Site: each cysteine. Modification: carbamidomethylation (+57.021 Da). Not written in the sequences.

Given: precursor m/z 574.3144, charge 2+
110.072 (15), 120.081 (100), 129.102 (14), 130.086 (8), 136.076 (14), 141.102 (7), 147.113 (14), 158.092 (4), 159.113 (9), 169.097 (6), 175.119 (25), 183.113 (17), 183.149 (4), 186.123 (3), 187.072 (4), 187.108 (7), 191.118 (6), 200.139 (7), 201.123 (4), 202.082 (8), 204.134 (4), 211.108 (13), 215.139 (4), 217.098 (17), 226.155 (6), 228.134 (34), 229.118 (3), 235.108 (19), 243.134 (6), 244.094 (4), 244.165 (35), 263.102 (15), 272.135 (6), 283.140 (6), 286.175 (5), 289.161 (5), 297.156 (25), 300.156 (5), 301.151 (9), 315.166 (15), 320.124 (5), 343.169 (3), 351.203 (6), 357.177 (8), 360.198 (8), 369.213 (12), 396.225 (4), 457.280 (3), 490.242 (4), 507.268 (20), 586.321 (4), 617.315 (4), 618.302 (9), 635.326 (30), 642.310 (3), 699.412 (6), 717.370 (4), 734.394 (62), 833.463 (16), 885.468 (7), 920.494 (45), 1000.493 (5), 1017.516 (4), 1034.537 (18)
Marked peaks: immonium F (120.081); y1-NH3 (158.092); internal-SV-CO (159.113); internal-SV-H2O (169.097); y1 (175.119); internal-SV (187.108); a2 (200.139); internal-NS (202.082); b2-NH3 (211.108); b2 (228.134); y2-NH3 (272.135); internal-NSV-H2O (283.140); internal-SVV (286.175); y2 (289.161); b3-H2O (297.156); internal-NSV (301.151); b3 (315.166); y3-NH3 (343.169); y3 (360.198); b4-H2O (396.225); y4-NH3 (490.242); y4 (507.268); y5-NH3 (618.302); y5 (635.326); y6-NH3 (717.370); y6 (734.394); y7 (833.463); y8 (920.494); y9-NH3 (1017.516); y9 (1034.537)
Likeliest peptide: INSVVQFANR
Match confidence: almost certain, 99%
Modified residues: none; Molecular formula: C50H82N16O15; Calculated mass: 1146.6146 Da; Error: -0.3 ppm; Intensity explained: 64%; Backbone bonds with an ion: 9 of 9; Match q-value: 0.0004; Precursor neutral mass: 1146.614 Da

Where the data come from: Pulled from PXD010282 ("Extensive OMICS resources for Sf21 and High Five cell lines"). The study covers Spodoptera frugiperda and Trichoplusia ni. Sample conditions: strain: Sf21; material: cells; extract: tryptic peptides, high pH reversed-phase prefractionated; method: MaxQuant Andromeda peak list, HCD FTMS. Proteolytic enzyme: trypsin. Fragment peaks have been charge-reduced to 1+ wherever their charge could be determined.